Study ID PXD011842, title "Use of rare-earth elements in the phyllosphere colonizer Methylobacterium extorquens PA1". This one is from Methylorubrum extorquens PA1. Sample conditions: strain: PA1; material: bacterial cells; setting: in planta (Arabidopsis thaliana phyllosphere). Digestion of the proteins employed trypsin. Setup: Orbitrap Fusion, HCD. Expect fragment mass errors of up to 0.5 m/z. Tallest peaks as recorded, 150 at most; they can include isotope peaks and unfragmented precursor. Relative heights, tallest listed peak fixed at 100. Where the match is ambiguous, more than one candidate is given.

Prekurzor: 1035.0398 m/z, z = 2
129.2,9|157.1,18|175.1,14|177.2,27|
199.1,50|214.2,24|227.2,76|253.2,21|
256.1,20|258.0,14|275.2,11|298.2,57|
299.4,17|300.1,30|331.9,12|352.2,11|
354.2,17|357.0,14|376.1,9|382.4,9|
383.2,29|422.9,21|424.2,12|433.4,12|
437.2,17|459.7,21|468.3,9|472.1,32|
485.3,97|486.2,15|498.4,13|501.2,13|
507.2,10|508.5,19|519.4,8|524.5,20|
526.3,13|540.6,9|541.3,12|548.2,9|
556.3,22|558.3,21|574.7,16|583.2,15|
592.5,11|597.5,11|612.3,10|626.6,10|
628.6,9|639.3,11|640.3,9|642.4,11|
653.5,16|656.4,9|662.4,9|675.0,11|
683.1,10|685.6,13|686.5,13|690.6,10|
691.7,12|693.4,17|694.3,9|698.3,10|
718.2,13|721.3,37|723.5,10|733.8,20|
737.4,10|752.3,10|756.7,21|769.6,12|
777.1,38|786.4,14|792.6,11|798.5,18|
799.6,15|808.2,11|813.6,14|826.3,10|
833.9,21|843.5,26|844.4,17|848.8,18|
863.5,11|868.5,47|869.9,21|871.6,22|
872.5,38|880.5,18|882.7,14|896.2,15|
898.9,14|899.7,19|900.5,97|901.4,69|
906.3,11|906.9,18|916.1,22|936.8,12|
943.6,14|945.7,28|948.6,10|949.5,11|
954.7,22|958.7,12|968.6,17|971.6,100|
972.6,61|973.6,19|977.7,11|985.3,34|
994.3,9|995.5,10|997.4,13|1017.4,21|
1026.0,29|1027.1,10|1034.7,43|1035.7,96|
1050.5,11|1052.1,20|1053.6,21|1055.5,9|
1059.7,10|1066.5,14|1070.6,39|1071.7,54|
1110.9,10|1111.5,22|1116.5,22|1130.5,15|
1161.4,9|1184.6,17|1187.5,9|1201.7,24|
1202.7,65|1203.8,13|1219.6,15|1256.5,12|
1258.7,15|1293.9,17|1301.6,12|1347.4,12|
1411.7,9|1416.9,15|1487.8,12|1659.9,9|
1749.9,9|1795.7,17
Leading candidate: LIALGDADVMVAGGTEAPVNR
Confidence: near certain, 99%
Calculated mass: 2068.0623 Da
Intensity explained: 29%
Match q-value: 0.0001
Order not fixed by the main ion series: L4-D6, A7-V9, T15-E16, P18-N20
Matched peaks: 971.6 (y10); 900.5 (y9); 485.3 (y4); 227.2 (b2); 901.4 (y9 iso1); 972.6 (y10 iso1); 298.2 (b3); 199.1 (a2); 868.5 (b9); 1070.6 (y11); 1026.0 (parent-H2O 2+); 843.5 (y8); 1201.7 (y12); 556.3 (y5); 1184.6 (y12-NH3); 844.4 (y8 iso1); 583.2 (b6); 486.2 (y4 iso1); 786.4 (y7); 175.1 (y1); 468.3 (b5 or y4-NH3)